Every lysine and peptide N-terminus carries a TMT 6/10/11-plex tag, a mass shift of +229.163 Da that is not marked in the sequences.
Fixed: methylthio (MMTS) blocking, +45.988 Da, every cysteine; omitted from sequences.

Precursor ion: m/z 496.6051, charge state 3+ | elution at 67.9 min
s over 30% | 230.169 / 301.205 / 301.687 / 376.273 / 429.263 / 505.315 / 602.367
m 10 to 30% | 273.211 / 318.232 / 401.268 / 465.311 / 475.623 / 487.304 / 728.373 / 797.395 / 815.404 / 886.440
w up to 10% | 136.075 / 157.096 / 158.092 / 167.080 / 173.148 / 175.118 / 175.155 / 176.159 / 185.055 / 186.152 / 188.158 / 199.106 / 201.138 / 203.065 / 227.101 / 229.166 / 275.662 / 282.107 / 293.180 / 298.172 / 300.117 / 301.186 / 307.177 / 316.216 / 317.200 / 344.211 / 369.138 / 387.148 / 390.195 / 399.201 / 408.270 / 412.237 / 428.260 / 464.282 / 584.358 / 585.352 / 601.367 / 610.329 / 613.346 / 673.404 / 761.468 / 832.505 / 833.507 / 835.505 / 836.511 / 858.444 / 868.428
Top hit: AQPSDSAPEK
Assignment confidence: 99%
Also possible: none
Formula: C58[13C]8H108N14[15N]2O22; Explained intensity: 77%; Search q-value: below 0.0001; Order taken from the database: P3-S4
Interpreted peaks:
b2 429.263
cleaved tag 230.169
y3 602.367
y1 376.273
y3^2+ 301.687
b1 301.205
y2 505.315
b5 728.373
b6 815.404
b6-H2O 797.395
a1 273.211
a2 401.268
b7 886.440
y2-H2O 487.304
int. PE-CO 199.106
b4 613.346
a7 858.444
b2-NH3 412.237
int. PSD-H2O 282.107
int. PE 227.101
int. PSDS 387.148
b7-H2O 868.428
int. SD-H2O 185.055
int. SD 203.065
int. PSD 300.117
y3-H2O 584.358
a4 585.352
y4 673.404

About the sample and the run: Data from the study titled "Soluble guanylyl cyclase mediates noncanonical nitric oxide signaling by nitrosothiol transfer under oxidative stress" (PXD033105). Organisms in this study: Mus musculus and Rattus norvegicus. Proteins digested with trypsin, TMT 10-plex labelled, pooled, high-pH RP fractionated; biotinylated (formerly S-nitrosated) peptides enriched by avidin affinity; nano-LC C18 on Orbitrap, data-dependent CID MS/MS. Cleavage enzyme: trypsin. MS instrument: Q Exactive HF.